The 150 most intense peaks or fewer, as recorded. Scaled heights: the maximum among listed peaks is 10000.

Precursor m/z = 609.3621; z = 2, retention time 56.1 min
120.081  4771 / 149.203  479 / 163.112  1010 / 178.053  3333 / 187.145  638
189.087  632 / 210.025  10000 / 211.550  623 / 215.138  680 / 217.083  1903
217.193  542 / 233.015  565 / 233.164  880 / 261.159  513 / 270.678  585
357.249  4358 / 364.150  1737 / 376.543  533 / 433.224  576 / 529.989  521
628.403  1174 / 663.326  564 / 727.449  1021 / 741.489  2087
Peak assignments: [(357.249, "y3 +PLK"), (628.403, "y6 +TAV"), (741.489, "y7 +L"), (217.083, "b2 +TD"), (364.150, "b3 +F"), (189.087, "a2"), (187.145, "int LT-28"), (215.138, "int LT"), (233.164, "int FI-28"), (261.159, "int FI"), (120.081, "imm. F")]
Assignment: TDFILTAVPLK
Posterior probability: 99%
PTMs: none
Calculated mass: 1216.7067 Da
Precursor error: +2.4 ppm
Intensity explained: 49%
Backbone bonds with an ion: 5 of 10
Observed mass: 1216.710 Da
Order taken from the database: T1-D2, T6-V8, P9-K11

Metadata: The enzyme used for digestion was trypsin. The fragmentation method was HCD, and the measurements were made on Q Exactive.